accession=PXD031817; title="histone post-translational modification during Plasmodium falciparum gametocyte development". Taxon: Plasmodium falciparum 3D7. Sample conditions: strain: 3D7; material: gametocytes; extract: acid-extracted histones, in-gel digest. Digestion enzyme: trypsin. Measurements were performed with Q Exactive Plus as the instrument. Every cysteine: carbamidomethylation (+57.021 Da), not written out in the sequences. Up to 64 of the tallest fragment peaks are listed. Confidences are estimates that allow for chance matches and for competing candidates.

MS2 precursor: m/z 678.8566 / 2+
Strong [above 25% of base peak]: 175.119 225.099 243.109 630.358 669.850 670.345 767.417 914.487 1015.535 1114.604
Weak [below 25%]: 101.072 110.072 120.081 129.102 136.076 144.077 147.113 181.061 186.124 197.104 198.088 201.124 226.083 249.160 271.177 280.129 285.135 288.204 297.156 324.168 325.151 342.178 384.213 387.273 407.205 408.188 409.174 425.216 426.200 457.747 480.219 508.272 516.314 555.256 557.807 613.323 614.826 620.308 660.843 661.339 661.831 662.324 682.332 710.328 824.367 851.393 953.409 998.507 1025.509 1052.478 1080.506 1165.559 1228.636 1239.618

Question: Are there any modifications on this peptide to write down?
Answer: No.

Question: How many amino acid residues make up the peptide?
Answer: Peptide length = 11 residues.

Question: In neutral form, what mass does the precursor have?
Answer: Using (m/z − 1.00728) × 2, the mass is 1355.699 Da.

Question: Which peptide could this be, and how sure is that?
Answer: QNVTFHNEVLR
Probability: 99%

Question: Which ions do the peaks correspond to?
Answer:
101.072,a1
110.072,immonium H
120.081,immonium F
175.119,y1
201.124,internal VT
225.099,b2-H2O
226.083,b2-NH3
243.109,b2
271.177,y2-NH3
285.135,internal FH
288.204,y2
324.168,b3-H2O
325.151,b3-NH3
342.178,b3
384.213,y6^2
387.273,y3
425.216,b4-H2O
426.200,b4-NH3
457.747,y7^2
480.219,internal HNEV
508.272,y8^2
516.314,y4
557.807,y9^2
614.826,y10^2
630.358,y5
669.850,prec-H2O^2
670.345,prec-NH3^2
710.328,b6-NH3
767.417,y6
824.367,b7-NH3
914.487,y7
953.409,b8-NH3
998.507,y8-NH3
1015.535,y8
1052.478,b9-NH3
1114.604,y9
1165.559,b10-NH3
1228.636,y10